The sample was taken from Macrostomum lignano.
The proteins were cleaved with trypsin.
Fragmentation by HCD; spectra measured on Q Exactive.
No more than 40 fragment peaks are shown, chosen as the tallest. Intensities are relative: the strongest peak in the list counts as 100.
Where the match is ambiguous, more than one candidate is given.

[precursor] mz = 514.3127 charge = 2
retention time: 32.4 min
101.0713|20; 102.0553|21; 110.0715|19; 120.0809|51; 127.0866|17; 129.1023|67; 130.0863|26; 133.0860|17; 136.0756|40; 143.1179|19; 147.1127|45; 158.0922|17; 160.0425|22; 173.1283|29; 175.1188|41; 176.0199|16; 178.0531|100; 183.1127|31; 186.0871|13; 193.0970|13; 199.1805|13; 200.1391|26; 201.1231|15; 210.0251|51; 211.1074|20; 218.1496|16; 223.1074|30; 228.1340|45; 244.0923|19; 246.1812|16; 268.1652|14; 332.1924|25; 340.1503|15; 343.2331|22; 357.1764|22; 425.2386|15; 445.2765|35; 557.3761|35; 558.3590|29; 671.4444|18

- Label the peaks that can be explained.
  147.1127 y1 +K | 218.1496 y2 +A | 332.1924 y3 +N | 445.2765 y4 +L | 558.3590 y5 +I | 671.4444 y6 +L | 228.1340 b2 +LN | 357.1764 b3 +E | 129.1023 y1-H2O | 130.0863 y1-NH3 | 201.1231 y2-NH3 | 211.1074 b2-NH3 | 340.1503 b3-NH3 | 200.1391 a2 | 102.0553 immonium E

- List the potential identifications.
  LNELILNAK
Confidence: 99%
Next best: none found

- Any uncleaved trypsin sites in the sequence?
  No, none.